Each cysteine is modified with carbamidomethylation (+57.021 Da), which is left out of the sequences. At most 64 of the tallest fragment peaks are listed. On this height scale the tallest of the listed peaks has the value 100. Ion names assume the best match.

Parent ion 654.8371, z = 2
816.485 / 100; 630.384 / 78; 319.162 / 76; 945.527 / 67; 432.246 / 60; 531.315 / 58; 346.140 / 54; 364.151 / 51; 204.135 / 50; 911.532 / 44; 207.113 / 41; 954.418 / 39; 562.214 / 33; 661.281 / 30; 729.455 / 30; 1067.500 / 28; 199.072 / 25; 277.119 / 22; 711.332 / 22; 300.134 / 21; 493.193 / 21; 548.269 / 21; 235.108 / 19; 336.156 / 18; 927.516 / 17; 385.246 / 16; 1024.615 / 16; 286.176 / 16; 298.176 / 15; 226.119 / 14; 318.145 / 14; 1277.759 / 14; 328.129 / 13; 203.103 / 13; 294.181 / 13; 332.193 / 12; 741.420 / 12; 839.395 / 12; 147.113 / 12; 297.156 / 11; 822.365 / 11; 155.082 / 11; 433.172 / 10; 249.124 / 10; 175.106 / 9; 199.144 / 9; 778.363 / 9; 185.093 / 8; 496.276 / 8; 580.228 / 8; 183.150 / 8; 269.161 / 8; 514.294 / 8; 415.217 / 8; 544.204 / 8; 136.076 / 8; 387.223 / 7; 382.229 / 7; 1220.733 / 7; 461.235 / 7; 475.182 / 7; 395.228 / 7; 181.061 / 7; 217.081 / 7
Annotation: {"147.113": "y1", "199.072": "b2-H2O", "199.144": "VV internal", "204.135": "y2", "207.113": "SF-CO internal", "217.081": "b2", "235.108": "SF internal", "249.124": "FE-CO internal", "277.119": "FE internal", "286.176": "SVV internal", "319.162": "y3", "336.156": "a3", "346.140": "b3-H2O", "364.151": "b3", "385.246": "SVVV internal", "415.217": "y4-NH3", "432.246": "y4", "475.182": "b4-H2O", "493.193": "b4", "514.294": "y5-NH3", "531.315": "y5", "562.214": "b5-H2O", "580.228": "b5", "630.384": "y6", "661.281": "b6-H2O", "729.455": "y7", "778.363": "b7", "816.485": "y8", "927.516": "y9-H2O", "945.527": "y9"}
Peptide matches:
1. [Acetyl]-SSFESVVVIDGK (confident, 99%)
Mods: acetylation on the N-terminus
Molecular formula: C58H93N13O21
Precursor mass error: -1.0 ppm
Cleavages seen: 10 of 11
From protein: 60S ribosomal protein L16 (SMACR_03924, A0A8S9A469)
Residues: 2-13
Organism: Sordaria macrospora
Measured neutral mass: 1307.660 Da
Order not shown by the fragments: S1-S2

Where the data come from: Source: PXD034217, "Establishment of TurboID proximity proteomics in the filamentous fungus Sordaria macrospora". Organism(s): Sordaria macrospora. The sample: material: mycelium; medium: Sordaria Westergaard's medium with 50 nM biotin and 40 mg/L arginine; time: 4 days growth; treatment: biotin boost 10 µM, 30 min; extract: biotin affinity purification (Strep-Tactin). Proteolytic enzyme: trypsin. The peptides were measured on Q Exactive HF. The software merged each recognised isotope cluster into one peak at charge 1.